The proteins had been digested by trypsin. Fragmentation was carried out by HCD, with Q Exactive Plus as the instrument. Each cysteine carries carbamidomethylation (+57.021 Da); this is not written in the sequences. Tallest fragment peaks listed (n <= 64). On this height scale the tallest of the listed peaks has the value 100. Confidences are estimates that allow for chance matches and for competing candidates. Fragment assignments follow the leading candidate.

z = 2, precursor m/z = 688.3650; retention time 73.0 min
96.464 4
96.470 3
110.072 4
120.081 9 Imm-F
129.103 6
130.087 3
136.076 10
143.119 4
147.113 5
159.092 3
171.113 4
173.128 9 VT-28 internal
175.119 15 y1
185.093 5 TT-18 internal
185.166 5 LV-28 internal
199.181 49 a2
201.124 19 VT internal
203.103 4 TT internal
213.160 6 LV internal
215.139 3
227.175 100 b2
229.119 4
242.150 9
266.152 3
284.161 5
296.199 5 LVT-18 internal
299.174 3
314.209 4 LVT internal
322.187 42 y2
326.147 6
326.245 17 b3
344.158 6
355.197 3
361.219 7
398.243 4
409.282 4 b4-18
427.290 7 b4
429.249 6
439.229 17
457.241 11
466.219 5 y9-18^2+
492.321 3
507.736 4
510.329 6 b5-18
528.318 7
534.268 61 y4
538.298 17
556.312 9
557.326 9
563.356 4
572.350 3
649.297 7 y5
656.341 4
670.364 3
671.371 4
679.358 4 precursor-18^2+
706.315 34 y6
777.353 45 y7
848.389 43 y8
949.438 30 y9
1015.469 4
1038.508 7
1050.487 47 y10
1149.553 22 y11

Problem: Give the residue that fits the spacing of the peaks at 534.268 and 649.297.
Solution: Observed 115.029, residue mass 115.027, matched to aspartate (D).

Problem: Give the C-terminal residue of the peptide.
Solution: R (arginine).

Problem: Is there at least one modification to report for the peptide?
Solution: None.

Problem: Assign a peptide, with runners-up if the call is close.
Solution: LLVTTAAGDPDFR
Est. probability: 0.99